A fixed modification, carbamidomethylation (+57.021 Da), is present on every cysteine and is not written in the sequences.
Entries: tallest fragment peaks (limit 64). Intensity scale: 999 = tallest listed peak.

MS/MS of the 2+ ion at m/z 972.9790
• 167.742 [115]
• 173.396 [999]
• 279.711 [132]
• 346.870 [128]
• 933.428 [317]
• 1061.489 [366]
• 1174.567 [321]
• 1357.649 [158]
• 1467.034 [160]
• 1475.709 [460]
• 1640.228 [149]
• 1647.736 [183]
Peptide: VAEGITEALQDAEADSAVR
Certainty: tentative
Could also be: none
Measured neutral mass: 1943.943 Da
Fragment matches:
* 933.428 = y9
* 1061.489 = y10
* 1174.567 = y11
* 1357.649 = y13-NH3
* 1475.709 = y14

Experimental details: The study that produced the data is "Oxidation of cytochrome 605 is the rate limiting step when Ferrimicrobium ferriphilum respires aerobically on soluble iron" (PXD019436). The sample was obtained from Ferrimicrobium acidiphilum DSM 19497. Digestion was done with trypsin. Which instrument and fragmentation? Orbitrap Fusion and HCD.